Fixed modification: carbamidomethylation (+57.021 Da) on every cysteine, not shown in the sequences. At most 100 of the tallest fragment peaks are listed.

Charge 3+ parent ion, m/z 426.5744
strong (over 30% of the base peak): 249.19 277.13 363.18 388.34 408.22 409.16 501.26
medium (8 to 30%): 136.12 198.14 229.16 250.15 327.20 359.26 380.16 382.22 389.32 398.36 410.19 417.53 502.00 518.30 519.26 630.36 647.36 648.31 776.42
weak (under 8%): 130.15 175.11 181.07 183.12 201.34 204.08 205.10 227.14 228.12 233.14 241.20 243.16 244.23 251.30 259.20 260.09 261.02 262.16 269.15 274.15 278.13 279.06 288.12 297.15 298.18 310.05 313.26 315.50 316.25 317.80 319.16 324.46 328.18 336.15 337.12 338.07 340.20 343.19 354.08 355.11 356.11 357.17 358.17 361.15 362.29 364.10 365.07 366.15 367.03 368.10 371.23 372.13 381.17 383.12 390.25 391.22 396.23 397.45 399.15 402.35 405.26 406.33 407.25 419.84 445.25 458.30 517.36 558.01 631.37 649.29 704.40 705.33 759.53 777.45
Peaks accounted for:
175.11 → y1 +R
274.15 → y2 +V
402.35 → y3 +K
501.26 → y4 +V
630.36 → y5 +E
518.30 → y8^2+ +YLE
243.16 → b2 +EL
380.16 → y6^2+ or b6-H2O^2+
136.12 → imm Y
631.37 → y5 M+1
Shortlist:
* ELYLEEVKVR (almost certain)
PTMs: none
Monoisotopic mass: 1276.7027 Da
Matched intensity: 13%
Cleavages seen: 6 of 9
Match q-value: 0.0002
Order taken from the database: E1-L2, Y3-E5

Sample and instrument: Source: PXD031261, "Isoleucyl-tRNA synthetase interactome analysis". Sample from Homo sapiens. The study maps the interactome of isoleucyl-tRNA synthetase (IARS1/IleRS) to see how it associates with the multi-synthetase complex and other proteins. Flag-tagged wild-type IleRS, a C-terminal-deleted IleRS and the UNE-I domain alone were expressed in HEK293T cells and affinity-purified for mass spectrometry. Sample details: strain: HEK293T; material: cells (anti-Flag affinity purification eluate); treatment: bait: Flag-tagged IARS1 construct; extract: anti-Flag immunoprecipitation, in-gel trypsin digest. Enzyme used for proteolysis: trypsin. The instrument was Orbitrap Fusion Lumos. MS2 resolution: low (0.5 m/z tolerance).